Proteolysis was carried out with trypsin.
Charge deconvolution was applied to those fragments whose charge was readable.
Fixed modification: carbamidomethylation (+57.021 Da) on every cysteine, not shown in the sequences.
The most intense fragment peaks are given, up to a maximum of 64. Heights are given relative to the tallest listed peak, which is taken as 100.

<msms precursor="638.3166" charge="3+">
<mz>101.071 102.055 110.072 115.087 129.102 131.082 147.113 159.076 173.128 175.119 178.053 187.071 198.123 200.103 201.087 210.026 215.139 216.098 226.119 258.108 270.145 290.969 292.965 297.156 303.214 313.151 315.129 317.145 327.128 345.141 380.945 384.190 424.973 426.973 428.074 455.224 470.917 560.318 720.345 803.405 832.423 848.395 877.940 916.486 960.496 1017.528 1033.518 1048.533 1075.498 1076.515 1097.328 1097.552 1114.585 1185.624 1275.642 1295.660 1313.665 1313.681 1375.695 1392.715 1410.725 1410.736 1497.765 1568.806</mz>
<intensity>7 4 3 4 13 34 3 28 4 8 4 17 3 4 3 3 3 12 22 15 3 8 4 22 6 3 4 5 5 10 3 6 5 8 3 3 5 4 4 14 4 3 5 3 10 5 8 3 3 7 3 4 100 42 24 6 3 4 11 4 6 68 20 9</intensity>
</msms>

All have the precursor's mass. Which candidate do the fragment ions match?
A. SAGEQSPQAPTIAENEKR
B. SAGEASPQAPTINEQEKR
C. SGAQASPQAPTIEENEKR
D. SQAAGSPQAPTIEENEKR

Selected: B, SAGEASPQAPTINEQEKR.

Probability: 99%
What each peak is: immonium Q = 101.071 | immonium E = 102.055 | a2 = 131.082 | b2 = 159.076 | y1 = 175.119 | int GE = 187.071 | int PQ-CO = 198.123 | int QA = 200.103 | int EA = 201.087 | int TI = 215.139 | b3 = 216.098 | int PQ = 226.119 | int EQ = 258.108 | int APT = 270.145 | int PQA = 297.156 | y2 = 303.214 | int SPQ = 313.151 | a4 = 317.145 | b4-H2O = 327.128 | b4 = 345.141 | int ASPQ = 384.190 | y4 = 560.318 | y6 = 803.405 | y16²⁺ = 877.940 | y7 = 916.486 | y8 = 1017.528 | y9-NH3 = 1097.552 | y9 = 1114.585 | y10 = 1185.624 | y11-H2O = 1295.660 | y11 = 1313.681 | y12-H2O = 1392.715 | y12 = 1410.736 | y13 = 1497.765 | y14 = 1568.806